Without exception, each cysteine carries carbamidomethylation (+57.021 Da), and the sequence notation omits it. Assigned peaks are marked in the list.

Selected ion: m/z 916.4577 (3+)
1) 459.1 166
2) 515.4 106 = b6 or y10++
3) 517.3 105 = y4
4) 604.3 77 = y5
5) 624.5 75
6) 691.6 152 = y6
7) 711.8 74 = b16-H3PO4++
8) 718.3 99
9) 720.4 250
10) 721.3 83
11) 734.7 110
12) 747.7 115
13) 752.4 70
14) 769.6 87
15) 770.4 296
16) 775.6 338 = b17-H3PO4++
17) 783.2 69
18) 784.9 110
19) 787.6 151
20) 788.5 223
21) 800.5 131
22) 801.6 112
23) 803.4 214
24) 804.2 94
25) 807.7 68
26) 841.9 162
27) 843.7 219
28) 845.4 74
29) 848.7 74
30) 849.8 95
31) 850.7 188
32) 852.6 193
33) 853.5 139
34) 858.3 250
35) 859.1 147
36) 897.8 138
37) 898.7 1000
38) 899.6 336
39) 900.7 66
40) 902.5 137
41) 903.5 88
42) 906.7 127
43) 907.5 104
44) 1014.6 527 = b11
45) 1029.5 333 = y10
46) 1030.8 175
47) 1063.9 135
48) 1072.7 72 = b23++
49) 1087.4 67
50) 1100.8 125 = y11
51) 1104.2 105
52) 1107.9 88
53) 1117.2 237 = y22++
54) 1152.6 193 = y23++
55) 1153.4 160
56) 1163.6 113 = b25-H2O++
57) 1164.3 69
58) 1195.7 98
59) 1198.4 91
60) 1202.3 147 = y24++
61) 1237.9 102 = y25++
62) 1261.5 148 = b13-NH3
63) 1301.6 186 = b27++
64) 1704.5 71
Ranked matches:
1. VSSAVAGSNLKPS(ph)PSGQALPGASSLEQK	0.75
2. VSSAVAGSNLKPSPS(ph)GQALPGASSLEQK	0.20

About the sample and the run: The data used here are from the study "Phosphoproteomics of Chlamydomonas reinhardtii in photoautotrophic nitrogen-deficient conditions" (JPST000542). Peptides were generated by digestion with trypsin. Spectra from LTQ Orbitrap. Expect fragment mass errors of up to 0.5 m/z.